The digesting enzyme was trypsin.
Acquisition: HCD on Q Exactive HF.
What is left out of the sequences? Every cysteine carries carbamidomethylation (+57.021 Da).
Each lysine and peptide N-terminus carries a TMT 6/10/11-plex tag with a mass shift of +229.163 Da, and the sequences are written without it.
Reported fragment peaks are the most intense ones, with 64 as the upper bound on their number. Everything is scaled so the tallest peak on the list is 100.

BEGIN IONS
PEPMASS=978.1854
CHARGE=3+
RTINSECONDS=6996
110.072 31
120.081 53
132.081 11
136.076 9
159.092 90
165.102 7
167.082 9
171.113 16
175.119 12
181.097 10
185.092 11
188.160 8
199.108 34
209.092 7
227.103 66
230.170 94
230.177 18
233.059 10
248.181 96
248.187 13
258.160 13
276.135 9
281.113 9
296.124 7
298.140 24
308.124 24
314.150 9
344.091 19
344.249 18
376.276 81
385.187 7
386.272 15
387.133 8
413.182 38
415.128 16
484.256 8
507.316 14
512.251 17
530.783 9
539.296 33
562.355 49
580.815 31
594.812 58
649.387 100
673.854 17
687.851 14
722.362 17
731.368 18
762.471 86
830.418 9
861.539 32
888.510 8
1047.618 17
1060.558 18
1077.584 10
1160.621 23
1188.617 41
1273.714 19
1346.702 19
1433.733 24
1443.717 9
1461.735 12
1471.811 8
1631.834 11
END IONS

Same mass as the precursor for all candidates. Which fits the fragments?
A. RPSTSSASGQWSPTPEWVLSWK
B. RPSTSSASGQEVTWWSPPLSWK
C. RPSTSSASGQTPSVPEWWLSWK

A (RPSTSSASGQWSPTPEWVLSWK).

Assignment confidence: 0.99
Peak assignments: y3 649.387; tag ion 230.170; W immonium 159.092; y4 762.471; y1 376.276; internal PE 227.103; b10++ 594.812; y2 562.355; b10 1188.617; internal PEW 413.182; internal PT 199.108; y5 861.539; a12 1433.733; a10 1160.621; y8 1273.714; b9 1060.558; b12++ 731.368; b12-H2O++ 722.362; y6 1047.618; internal PEWV 512.251; internal PT-CO 171.113; b1 386.272; b11++ 687.851; b12 1461.735; internal PS 185.092; internal PT-H2O 181.097; b9++ 530.783; b12-H2O 1443.717; b14++ 830.418; internal PS-H2O 167.082; y10 1471.811; internal PE-H2O 209.092